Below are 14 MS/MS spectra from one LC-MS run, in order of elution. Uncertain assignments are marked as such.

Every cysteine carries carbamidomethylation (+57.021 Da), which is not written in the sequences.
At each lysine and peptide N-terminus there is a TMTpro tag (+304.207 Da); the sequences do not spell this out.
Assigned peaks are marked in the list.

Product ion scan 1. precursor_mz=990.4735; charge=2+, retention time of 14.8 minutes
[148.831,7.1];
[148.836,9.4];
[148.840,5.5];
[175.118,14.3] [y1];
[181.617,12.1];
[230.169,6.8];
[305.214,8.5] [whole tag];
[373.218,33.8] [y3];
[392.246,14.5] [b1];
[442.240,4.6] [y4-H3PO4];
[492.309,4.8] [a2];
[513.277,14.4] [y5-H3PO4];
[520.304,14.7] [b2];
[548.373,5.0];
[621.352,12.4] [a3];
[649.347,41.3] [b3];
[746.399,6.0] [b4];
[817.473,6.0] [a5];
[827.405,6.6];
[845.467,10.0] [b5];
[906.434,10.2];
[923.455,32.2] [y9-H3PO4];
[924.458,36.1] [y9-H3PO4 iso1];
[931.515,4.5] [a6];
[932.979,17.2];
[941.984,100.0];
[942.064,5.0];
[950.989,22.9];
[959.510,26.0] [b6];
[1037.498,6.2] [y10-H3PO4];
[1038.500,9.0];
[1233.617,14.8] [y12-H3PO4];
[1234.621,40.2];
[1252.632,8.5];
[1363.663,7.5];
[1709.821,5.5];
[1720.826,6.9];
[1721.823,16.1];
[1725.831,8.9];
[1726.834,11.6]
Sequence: SQEPVNPPSEAS[+79.9663]PTR
Confidence: 98%
Formula: C74[13C]7H132N21[15N]2O32P; Theoretical neutral mass: 1978.9322 Da; Taxon: Homo sapiens; Measured neutral mass: 1978.932 Da; Peptide ends: one end was not made by the enzyme

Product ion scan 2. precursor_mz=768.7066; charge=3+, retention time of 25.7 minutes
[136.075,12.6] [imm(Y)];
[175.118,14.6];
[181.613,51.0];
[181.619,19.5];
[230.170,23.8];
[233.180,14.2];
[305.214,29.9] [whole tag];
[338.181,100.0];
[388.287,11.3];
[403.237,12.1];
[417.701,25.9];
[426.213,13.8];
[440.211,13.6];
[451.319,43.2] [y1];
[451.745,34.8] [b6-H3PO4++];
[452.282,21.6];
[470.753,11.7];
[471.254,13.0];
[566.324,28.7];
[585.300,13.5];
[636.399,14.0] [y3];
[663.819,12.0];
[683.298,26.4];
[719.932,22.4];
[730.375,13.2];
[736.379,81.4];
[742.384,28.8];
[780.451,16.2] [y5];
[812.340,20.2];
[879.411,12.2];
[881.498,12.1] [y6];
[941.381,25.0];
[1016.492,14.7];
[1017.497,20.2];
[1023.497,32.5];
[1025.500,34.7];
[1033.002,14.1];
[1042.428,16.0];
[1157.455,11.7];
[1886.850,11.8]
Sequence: GSRPMS[+79.9663]MYETGSGQK
Confidence: 65%
Also possible: GS[+79.9663]RPMSMYETGSGQK (confidence 20%)
Taxon: Homo sapiens; Measured neutral mass: 2303.098 Da

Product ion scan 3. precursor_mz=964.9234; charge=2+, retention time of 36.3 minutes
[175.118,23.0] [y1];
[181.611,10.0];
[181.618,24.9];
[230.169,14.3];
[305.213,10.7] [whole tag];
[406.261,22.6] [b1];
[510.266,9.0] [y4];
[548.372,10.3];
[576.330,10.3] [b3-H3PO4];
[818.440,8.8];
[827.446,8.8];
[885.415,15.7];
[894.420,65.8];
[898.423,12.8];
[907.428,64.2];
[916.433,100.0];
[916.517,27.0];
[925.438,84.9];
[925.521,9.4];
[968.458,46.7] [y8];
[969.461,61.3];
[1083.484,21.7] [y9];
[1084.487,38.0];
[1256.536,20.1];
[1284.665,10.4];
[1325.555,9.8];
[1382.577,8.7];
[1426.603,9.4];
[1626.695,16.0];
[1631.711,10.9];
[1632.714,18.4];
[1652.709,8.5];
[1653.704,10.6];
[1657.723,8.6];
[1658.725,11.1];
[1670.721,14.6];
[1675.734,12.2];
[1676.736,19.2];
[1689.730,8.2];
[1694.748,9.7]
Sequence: TTS[+79.9663]GDDACNLTSFR
Confidence: 60%
Also possible: TT[+79.9663]SGDDACNLTSFR (confidence 30%)
Taxon: Homo sapiens; Measured neutral mass: 1927.832 Da

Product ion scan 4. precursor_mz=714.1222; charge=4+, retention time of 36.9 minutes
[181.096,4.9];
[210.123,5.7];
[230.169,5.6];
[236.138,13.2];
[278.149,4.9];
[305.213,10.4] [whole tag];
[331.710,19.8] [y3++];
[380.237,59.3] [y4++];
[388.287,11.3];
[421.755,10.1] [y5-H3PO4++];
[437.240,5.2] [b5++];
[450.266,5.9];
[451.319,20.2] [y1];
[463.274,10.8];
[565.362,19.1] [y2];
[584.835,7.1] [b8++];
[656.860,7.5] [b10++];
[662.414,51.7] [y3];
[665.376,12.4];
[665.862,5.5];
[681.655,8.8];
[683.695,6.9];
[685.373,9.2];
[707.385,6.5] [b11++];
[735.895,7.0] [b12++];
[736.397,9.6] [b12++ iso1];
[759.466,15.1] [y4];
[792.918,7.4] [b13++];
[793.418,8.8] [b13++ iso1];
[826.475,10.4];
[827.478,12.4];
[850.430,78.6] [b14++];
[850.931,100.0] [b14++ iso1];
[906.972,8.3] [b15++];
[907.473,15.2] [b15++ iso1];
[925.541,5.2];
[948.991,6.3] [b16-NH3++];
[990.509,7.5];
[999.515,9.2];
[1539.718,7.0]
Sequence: PEEGRPVVSGTGNDITT[+79.9663]PPNK
Confidence: 95%
Formula: C107[13C]14H200N29[15N]4O43P; Theoretical neutral mass: 2852.4566 Da; Taxon: Homo sapiens; Measured neutral mass: 2852.460 Da

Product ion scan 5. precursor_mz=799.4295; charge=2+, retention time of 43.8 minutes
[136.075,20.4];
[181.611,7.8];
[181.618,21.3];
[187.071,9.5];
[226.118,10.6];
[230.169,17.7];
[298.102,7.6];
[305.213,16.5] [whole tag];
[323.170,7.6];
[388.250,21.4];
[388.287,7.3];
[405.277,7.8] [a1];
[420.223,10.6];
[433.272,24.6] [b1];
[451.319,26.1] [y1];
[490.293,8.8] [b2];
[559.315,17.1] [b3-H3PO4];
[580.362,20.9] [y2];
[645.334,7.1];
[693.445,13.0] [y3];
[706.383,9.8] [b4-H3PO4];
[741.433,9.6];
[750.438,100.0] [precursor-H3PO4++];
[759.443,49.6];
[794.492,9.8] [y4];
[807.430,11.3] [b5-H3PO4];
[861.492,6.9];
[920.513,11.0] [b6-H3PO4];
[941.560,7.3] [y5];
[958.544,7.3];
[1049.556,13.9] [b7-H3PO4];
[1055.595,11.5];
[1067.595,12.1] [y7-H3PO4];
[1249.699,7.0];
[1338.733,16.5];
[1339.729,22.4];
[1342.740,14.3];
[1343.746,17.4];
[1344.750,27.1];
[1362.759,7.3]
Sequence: QGS[+79.9663]FTIEK
Confidence: 99%
Formula: C56[13C]14H115N12[15N]4O23P; Theoretical neutral mass: 1596.8410 Da; Taxon: Homo sapiens; Measured neutral mass: 1596.844 Da

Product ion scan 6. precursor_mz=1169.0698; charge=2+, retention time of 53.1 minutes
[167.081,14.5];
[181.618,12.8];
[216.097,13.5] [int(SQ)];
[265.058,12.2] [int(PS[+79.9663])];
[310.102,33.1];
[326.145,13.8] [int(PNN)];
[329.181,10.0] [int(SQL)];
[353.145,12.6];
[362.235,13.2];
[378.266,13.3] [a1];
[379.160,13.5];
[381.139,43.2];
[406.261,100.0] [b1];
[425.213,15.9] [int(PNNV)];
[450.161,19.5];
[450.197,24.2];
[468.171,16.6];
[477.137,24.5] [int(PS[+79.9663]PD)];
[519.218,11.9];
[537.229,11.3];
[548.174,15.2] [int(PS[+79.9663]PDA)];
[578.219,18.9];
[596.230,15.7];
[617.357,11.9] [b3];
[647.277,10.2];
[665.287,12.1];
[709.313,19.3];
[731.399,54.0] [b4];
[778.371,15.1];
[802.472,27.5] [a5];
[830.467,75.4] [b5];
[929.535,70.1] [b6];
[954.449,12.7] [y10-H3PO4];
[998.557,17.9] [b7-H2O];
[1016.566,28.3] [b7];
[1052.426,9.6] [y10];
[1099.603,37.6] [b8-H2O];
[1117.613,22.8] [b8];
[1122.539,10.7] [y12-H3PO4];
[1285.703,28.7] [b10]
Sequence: TPNNVVSTPAPS[+79.9663]PDASQLAS
Confidence: 70%
Also possible: TPNNVVSTPAPSPDAS[+79.9663]QLAS (confidence 15%)
Taxon: Homo sapiens; Measured neutral mass: 2336.125 Da

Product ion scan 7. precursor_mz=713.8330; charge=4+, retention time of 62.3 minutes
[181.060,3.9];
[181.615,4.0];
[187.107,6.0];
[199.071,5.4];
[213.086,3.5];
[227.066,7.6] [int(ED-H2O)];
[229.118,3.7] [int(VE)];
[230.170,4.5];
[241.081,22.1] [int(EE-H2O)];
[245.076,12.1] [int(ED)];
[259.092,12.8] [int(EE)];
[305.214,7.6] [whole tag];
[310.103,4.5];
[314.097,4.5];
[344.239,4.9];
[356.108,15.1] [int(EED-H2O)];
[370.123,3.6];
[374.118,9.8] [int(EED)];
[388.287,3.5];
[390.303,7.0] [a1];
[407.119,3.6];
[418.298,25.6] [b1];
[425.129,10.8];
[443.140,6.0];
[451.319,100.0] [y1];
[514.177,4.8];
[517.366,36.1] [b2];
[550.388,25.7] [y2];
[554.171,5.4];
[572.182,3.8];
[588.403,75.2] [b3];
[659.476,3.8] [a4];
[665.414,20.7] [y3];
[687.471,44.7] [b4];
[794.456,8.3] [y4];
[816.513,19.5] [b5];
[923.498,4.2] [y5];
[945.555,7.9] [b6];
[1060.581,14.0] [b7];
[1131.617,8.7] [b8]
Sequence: LVAVEEDAES[+79.9663]EDEEEEDVK
Confidence: 99%
Formula: C104[13C]14H189N22[15N]4O52P; Theoretical neutral mass: 2851.3033 Da; Taxon: Homo sapiens; Measured neutral mass: 2851.303 Da; Peptide ends: one end was not made by the enzyme

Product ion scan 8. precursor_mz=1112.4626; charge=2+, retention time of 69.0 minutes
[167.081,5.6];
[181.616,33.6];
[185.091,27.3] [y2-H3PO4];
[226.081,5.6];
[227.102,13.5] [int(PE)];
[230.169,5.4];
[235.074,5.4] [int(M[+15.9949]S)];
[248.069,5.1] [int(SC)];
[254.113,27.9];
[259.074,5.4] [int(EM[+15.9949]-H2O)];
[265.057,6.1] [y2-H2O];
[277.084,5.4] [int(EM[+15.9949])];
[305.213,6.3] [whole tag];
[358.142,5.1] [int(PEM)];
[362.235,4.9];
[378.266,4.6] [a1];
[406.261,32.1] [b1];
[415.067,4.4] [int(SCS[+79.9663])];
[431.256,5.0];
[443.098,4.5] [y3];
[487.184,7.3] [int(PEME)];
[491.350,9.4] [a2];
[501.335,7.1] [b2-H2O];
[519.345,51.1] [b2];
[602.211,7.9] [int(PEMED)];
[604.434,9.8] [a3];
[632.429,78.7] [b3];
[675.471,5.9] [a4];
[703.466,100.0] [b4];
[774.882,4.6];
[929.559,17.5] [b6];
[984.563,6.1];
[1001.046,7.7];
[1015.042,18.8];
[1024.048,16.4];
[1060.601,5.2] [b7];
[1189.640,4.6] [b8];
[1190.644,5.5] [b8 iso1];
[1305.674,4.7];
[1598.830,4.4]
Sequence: TLLAPEMEDNEM[+15.9949]SCS[+79.9663]P
Confidence: 95%
Formula: C81[13C]7H144N19[15N]2O37PS3; Theoretical neutral mass: 2222.9107 Da; Taxon: Homo sapiens; Measured neutral mass: 2222.911 Da; Peptide ends: one end was not made by the enzyme

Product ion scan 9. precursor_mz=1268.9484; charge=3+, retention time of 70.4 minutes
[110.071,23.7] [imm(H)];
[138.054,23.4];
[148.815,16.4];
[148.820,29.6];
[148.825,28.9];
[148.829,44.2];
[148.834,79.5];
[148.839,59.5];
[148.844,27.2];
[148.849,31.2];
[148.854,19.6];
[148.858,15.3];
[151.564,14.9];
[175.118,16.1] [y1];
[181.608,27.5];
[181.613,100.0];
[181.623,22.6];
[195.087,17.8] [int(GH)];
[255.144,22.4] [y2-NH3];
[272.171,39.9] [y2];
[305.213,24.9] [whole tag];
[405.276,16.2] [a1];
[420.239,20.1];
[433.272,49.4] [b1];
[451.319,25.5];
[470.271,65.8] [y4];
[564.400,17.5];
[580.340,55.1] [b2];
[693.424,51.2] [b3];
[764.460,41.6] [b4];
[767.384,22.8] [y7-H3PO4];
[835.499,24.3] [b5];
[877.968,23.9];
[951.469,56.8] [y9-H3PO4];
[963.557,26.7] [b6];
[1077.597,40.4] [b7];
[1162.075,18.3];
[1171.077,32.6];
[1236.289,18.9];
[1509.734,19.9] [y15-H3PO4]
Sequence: QFIAAQNLGPASGHGTPASSPSSSSLPSPMS[+79.9663]PTPR as its M+1 isotope
Confidence: 85%
Formula: C154[13C]7H257N44[15N]2O56PS; Theoretical neutral mass: 3802.8310 Da; Taxon: Homo sapiens; Measured neutral mass: 3803.823 Da (M+1 peak)

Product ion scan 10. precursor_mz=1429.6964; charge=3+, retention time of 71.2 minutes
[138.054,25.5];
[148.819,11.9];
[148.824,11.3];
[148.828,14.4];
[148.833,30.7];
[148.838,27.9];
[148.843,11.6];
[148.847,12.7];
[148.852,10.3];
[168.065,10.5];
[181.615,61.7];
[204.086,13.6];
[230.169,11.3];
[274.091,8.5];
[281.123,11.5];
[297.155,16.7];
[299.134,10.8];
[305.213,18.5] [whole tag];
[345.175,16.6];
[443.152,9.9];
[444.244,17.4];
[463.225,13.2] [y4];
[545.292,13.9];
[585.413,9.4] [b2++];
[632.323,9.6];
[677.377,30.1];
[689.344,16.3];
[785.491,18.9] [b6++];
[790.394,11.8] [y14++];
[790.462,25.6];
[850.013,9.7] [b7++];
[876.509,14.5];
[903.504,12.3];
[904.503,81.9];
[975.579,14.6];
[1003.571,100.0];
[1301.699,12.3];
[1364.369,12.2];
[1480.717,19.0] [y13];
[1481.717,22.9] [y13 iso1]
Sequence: KKPSTDEQTS[+79.9663]S[+79.9663]AEEDVPTCGYLNVLSNSR as its M+2 isotope
Confidence: 25%
Also possible: KKPSTDEQT[+79.9663]S[+79.9663]SAEEDVPTCGYLNVLSNSR as its M+2 isotope (confidence 15%); KKPSTDEQT[+79.9663]SS[+79.9663]AEEDVPTCGYLNVLSNSR as its M+2 isotope (confidence 15%)
Measured neutral mass: 4286.067 Da (M+2 peak)

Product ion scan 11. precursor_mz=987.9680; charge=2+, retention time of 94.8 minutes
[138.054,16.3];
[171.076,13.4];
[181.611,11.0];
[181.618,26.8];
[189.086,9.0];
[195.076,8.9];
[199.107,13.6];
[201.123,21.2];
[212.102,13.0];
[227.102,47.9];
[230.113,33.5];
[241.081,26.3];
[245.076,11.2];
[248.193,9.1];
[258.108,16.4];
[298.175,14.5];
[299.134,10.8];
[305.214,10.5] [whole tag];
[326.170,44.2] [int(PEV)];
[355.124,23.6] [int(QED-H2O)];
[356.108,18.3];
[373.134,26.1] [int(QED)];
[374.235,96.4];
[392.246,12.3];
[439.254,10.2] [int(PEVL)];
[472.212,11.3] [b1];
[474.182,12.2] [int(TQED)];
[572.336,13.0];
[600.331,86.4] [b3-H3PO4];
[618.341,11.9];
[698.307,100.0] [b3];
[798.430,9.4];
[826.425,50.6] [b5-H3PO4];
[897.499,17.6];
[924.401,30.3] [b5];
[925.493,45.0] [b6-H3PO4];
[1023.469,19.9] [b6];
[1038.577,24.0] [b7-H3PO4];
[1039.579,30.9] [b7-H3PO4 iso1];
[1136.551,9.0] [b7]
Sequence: S[+79.9663]PEPEVLSTQEDLF
Confidence: 90%
Formula: C78[13C]7H133N16[15N]2O33P; Theoretical neutral mass: 1973.9196 Da; Taxon: Homo sapiens; Measured neutral mass: 1973.921 Da; Peptide ends: one end was not made by the enzyme

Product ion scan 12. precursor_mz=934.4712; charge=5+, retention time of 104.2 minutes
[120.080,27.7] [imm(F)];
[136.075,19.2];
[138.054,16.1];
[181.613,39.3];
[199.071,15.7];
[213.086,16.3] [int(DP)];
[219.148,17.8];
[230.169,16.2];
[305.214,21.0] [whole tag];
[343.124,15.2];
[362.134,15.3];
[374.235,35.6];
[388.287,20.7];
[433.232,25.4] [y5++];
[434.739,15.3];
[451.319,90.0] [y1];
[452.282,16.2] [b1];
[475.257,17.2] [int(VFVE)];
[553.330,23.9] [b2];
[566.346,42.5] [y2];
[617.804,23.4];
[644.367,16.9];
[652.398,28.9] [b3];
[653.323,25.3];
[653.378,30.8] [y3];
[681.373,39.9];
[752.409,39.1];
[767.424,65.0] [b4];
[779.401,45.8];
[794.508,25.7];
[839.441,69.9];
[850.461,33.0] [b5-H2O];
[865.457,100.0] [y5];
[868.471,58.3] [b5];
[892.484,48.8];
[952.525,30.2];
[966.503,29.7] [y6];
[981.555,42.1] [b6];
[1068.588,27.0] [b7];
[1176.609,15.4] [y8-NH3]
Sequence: FTVDTISAGQGDVMVFVEDPEGN[+0.9840]KEEAQVTPDSDK
Confidence: 45%
Also possible: FTVDTISAGQ[+0.9840]GDVMVFVEDPEGNKEEAQVTPDSDK (confidence 30%); FTVDTISAGQGDVMVFVEDPEGNKEEAQVTPDSDK as its M+1 isotope (confidence 10%)
Taxon: Homo sapiens; Measured neutral mass: 4667.320 Da

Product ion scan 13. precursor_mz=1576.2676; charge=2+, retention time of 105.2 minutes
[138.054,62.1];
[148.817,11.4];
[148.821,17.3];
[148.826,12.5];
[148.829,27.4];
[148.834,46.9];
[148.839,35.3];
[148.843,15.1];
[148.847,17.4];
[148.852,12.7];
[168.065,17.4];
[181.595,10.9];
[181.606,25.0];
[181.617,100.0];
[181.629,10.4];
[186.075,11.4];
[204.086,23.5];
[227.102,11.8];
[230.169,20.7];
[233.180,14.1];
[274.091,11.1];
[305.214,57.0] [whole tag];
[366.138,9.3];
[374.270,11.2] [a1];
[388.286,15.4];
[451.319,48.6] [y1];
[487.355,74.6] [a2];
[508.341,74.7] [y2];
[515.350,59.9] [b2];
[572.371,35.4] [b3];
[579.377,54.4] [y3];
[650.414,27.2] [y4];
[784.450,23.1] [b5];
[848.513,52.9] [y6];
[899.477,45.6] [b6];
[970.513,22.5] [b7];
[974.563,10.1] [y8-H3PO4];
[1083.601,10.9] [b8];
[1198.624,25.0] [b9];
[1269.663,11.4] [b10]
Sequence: PIGPDDAIDALSSDFTCGS[+79.9663]PTAAGK
Confidence: 75%
Also possible: PIGPDDAIDALS[+79.9663]SDFTCGSPTAAGK (confidence 10%); PIGPDDAIDALSS[+79.9663]DFTCGSPTAAGK (confidence 10%)
Taxon: Homo sapiens; Measured neutral mass: 3150.521 Da

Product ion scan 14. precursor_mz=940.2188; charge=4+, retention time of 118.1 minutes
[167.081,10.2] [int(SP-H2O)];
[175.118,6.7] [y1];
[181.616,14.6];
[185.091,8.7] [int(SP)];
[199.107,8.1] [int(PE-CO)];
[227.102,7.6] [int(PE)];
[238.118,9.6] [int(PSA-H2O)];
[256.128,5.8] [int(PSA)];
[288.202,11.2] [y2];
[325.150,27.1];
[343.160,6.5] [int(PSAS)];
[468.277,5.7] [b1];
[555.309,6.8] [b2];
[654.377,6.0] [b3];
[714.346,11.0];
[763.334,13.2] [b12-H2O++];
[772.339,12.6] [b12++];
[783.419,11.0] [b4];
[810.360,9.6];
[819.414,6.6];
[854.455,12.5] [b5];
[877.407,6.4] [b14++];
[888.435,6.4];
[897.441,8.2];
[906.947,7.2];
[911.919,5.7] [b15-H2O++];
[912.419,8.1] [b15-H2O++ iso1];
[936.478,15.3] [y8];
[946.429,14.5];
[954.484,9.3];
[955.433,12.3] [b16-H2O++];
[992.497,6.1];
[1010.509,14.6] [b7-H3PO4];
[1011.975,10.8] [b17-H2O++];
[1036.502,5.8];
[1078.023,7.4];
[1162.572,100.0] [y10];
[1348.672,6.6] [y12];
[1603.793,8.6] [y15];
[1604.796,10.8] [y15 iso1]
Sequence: YSVEASS[+79.9663]PGHGSPLSSLLPSASVPESMTISELR as its M+1 isotope
Confidence: 55%
Also possible: YSVEASSPGHGS[+79.9663]PLSSLLPSASVPESMTISELR as its M+1 isotope (confidence 20%); YSVEAS[+79.9663]SPGHGSPLSSLLPSASVPESMTISELR as its M+1 isotope (confidence 10%)
Taxon: Homo sapiens; Measured neutral mass: 3756.846 Da (M+1 peak)

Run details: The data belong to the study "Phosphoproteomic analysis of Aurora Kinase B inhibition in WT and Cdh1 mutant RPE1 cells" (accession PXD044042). The sample analysed here came from Homo sapiens. Experimental condition: strain: RPE1; material: cells; tmt mix: wild type and Cdh1 mutant, barasertib and untreated. Digestion was done with trypsin. The spectra come from Orbitrap Eclipse, and fragmentation was by HCD.